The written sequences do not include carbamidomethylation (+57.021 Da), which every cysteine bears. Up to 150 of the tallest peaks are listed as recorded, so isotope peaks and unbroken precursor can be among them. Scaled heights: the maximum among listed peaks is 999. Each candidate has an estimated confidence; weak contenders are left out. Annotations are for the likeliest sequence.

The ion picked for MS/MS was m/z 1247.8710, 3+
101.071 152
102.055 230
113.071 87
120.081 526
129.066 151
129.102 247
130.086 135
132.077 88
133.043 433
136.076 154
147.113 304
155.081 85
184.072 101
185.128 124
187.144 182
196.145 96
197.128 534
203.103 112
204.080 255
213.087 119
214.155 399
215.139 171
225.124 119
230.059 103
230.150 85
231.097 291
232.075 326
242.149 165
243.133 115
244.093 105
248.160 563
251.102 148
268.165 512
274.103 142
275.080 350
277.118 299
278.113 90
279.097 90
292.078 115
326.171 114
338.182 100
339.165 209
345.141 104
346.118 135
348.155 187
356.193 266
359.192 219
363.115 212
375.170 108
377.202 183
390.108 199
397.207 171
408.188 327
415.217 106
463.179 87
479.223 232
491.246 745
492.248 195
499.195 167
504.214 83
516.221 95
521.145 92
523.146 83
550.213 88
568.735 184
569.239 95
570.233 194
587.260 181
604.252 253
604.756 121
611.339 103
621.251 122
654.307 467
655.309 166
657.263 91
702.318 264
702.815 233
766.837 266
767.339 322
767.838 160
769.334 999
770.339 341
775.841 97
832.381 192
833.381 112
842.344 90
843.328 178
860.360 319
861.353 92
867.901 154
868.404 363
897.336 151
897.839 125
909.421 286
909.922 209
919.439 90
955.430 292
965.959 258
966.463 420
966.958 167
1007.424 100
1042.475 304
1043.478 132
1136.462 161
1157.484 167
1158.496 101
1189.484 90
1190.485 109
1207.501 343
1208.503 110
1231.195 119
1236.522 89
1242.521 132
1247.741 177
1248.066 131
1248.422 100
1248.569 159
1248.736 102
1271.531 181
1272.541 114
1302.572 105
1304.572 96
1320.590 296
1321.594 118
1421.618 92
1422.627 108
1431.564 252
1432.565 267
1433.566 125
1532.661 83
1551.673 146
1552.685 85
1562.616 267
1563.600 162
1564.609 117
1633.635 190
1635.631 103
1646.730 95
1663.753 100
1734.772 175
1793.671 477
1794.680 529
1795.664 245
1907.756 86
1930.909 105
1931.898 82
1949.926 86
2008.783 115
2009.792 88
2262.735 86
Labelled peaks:
| m/z | ion |
|---|---|
| 147.113 | y1 +K |
| 248.160 | y2 +T |
| 377.202 | y3 +E |
| 491.246 | y4 +N |
| 654.307 | y5 +Y |
| 769.334 | y6 +D |
| 868.404 | y7 +V |
| 955.430 | y8 +S |
| 1042.475 | y9 +S |
| 1157.484 | y10 +D |
| 1271.531 | y11 +N |
| 1431.564 | y12 +C |
| 1562.616 | y13 +M |
| 1633.635 | y14 +A |
| 1793.671 | y15 +C |
| 897.336 | y15^2+ |
| 242.149 | b2 +QI |
| 356.193 | b3 +N |
| 516.221 | b4 +C |
| 587.260 | b5 +A |
| 860.360 | b8 +SGE |
| 1007.424 | b9 +F |
| 1136.462 | b10 +E |
| 1207.501 | b11 +A |
| 1320.590 | b12 +L |
| 1421.618 | b13 +T |
| 1663.753 | b15 +EL |
| 1734.772 | b16 +A |
| 129.102 | y1-H2O |
| 130.086 | y1-NH3 |
| 230.150 | y2-H2O |
| 359.192 | y3-H2O |
| 225.124 | b2-NH3 |
| 338.182 | b3-H2O |
| 339.165 | b3-NH3 |
| 499.195 | b4-NH3 |
| 570.233 | b5-NH3 |
| 657.263 | b6-NH3 |
| 842.344 | b8-H2O |
| 843.328 | b8-NH3 |
| 1189.484 | b11-H2O |
| 1190.485 | b11-NH3 |
| 1302.572 | b12-H2O |
| 1532.661 | b14-H2O |
| 1646.730 | b15-NH3 |
| 1930.909 | b18-H2O |
| 101.071 | a1 |
| 214.155 | a2 |
| 185.128 | internal-AL |
| 187.144 | internal-LT-CO |
| 197.128 | internal-LT-H2O |
| 203.103 | internal-TE-CO |
| 204.080 | internal-CA-CO |
| 213.087 | internal-TE-H2O |
| 215.139 | internal-LT |
| 231.097 | internal-TE |
| 232.075 | internal-CA |
| 243.133 | internal-EL |
| 244.093 | internal-NE |
| 251.102 | internal-DY-CO |
| 274.103 | internal-SGE |
| 275.080 | internal-NC |
| 277.118 | internal-EF |
| 278.113 | internal-YN |
| 279.097 | internal-DY |
| 292.078 | internal-MC |
| 345.141 | internal-NET |
| 346.118 | internal-NCA |
| 348.155 | internal-FEA |
| 363.115 | internal-CAM |
| 375.170 | internal-TIC |
| 390.108 | internal-CND |
| 415.217 | internal-EALT |
| 463.179 | internal-GEFE |
| 521.145 | internal-MCND |
| 523.146 | internal-CAMC |
| 102.055 | immonium E |
| 120.081 | immonium F |
| 133.043 | immonium C(cam) |
| 136.076 | immonium Y |
| 492.248 | y4 iso1 |
| 655.309 | y5 iso1 |
| 770.339 | y6 iso1 |
| 897.839 | y15^2+ iso1 |
| 1043.478 | y9 iso1 |
| 1158.496 | y10 iso1 |
| 1208.503 | b11 iso1 |
| 1272.541 | y11 iso1 |
| 1321.594 | b12 iso1 |
| 1422.627 | b13 iso1 |
| 1432.565 | y12 iso1 |
| 1433.566 | y12 iso2 |
| 1794.680 | y15 iso1 |
| 1931.898 | b18-H2O iso1 |
First choice: QINCASGEFEALTELATICAMCNDSSVDYNETK
P(correct): 0.99
PTMs: only the fixed ones
Chemical formula: C153H241N41O60S4
Monoisotopic mass: 3740.5950 Da
Precursor mass error: -1.0 ppm
Explained intensity: 69%
Bond coverage: 27 of 32
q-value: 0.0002
Source protein: Calcium-transporting ATPase (bma-sca-1, A0A0I9R347)
Location: 404-436
Measured neutral mass: 3740.591 Da

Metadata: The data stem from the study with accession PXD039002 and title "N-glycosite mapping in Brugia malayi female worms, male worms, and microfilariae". Biological source: Brugia malayi. The protein sample was treated with trypsin for digestion. The instrument used was Q Exactive.